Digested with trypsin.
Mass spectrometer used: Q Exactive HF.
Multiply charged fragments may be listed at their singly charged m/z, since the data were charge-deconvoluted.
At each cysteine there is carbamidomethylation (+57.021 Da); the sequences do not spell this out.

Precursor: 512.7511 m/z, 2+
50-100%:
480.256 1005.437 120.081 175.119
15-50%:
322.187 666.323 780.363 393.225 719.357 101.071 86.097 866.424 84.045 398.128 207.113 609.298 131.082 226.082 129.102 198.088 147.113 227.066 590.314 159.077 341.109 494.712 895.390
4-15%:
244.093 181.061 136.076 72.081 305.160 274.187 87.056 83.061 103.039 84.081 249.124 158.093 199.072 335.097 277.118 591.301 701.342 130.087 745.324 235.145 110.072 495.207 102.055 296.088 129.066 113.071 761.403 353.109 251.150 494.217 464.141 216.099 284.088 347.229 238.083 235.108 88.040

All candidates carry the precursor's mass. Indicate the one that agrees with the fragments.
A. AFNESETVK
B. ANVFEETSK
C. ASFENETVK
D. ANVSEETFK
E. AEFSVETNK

(C)
Tally of matched b and y ions: 2 for A, 1 for B, 6 for C, 1 for D and 2 for E.

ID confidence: 0.99
Fragment matches: {"immonium F": 120.081, "y6": 719.357, "y7": 866.424, "immonium E-H2O": 84.045, "a2": 131.082, "y1-H2O": 129.102, "y1": 147.113, "y5": 590.314, "b2": 159.077, "immonium V": 72.081, "immonium N": 87.056, "immonium K-NH3": 84.081, "y6-H2O": 701.342, "y1-NH3": 130.087, "immonium E": 102.055, "y3": 347.229}